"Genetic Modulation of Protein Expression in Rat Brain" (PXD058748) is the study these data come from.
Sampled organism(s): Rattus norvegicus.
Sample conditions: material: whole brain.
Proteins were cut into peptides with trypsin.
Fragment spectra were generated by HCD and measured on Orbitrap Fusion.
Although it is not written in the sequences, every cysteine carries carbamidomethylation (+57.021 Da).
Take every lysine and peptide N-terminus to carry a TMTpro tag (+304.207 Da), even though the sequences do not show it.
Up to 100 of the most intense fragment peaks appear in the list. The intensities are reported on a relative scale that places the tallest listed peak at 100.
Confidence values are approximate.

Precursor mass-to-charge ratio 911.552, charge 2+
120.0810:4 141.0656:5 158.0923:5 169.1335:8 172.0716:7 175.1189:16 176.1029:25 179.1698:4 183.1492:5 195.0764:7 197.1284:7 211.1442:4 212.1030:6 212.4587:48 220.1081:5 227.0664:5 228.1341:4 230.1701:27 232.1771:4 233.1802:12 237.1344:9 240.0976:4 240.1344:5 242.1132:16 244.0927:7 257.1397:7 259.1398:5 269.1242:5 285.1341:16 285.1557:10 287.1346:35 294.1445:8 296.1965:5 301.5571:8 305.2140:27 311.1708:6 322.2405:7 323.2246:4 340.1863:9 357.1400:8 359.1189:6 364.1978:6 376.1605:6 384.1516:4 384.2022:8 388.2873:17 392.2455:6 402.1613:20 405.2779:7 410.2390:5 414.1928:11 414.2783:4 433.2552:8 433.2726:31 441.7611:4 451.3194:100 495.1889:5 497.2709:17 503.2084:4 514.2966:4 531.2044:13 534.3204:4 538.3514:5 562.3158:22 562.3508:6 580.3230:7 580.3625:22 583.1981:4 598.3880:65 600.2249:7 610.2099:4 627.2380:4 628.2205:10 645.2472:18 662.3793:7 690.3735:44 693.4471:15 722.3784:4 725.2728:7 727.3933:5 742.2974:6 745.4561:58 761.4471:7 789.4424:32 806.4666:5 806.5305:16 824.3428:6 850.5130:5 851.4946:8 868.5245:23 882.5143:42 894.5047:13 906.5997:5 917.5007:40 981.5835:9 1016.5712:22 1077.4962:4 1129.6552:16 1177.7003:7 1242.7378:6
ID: QEQVQVLIEK - very strong
Modified residues: only the fixed ones; Formula: C69[13C]14H142N16[15N]4O24; Share of listed intensity explained: 33%; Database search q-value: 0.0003; Protein: 1-phosphatidylinositol 4,5-bisphosphate phosphodiesterase beta-1 (Plcb1, P10687); Location: 268-277; Order not shown by the fragments: none
Peak identities:
m/z 305.2140: tag ion
m/z 405.2779: a(1)
m/z 433.2726: b(1)
m/z 451.3194: y(1)
m/z 534.3204: a(2)
m/z 562.3158: b(2)
m/z 562.3508: y(2)-H2O
m/z 580.3625: y(2)
m/z 662.3793: a(3)
m/z 690.3735: b(3)
m/z 693.4471: y(3)
m/z 761.4471: a(4)
m/z 789.4424: b(4)
m/z 806.5305: y(4)
m/z 917.5007: b(5)
m/z 1016.5712: b(6)
m/z 1129.6552: b(7)
m/z 1242.7378: b(8)